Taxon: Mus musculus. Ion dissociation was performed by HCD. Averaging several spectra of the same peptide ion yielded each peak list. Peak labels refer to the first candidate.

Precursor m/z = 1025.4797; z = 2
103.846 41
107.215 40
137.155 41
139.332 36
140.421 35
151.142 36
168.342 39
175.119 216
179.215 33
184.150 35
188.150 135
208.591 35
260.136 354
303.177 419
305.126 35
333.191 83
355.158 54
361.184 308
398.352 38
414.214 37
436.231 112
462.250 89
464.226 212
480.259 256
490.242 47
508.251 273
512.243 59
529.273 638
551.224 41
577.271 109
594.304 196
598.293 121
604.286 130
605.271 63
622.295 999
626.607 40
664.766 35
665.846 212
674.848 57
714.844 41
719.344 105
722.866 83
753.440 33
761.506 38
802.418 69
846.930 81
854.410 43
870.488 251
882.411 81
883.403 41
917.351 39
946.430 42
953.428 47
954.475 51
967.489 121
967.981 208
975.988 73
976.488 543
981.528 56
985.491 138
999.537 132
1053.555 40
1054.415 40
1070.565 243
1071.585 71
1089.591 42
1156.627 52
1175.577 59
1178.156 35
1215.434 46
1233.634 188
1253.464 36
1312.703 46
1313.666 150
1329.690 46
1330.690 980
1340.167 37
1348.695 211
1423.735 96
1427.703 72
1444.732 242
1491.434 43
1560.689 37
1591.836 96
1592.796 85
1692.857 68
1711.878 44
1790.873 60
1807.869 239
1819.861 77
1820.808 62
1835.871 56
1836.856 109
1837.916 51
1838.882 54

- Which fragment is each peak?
  m/z 175.119: y1 +R
m/z 303.177: y2 +Q
m/z 529.273: y4 +PE
m/z 260.136: b1 +(itraq4)-D
m/z 361.184: b2 +T
m/z 508.251: b3 +F
m/z 622.295: b4 +N
m/z 719.344: b5 +P
m/z 882.411: b6 +Y
m/z 414.214: y3-H2O
m/z 512.243: y4-NH3
m/z 598.293: y5-H3PO4
m/z 870.488: y6-H3PO4
m/z 999.537: y7-H3PO4
m/z 1070.565: y8-H3PO4
m/z 1233.634: y9-H3PO4
m/z 1330.690: y10-H3PO4
m/z 665.846: y10-H3PO4++
m/z 1444.732: y11-H3PO4
m/z 722.866: y11-H3PO4++
m/z 1692.857: y13-H3PO4
m/z 846.930: y13-H3PO4++
m/z 490.242: b3-H2O
m/z 604.286: b4-H2O
m/z 605.271: b4-NH3
m/z 333.191: a2
m/z 480.259: a3
m/z 594.304: a4
m/z 854.410: a6
m/z 976.488: prec-H3PO4++
m/z 355.158: int. PEQ
m/z 883.403: b6 isotope
m/z 1071.585: y8-H3PO4 isotope

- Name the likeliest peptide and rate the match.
  (itraq4)-DTFNPYAEK(itraq4)S(ph)PEQR
ID confidence: confident, 99%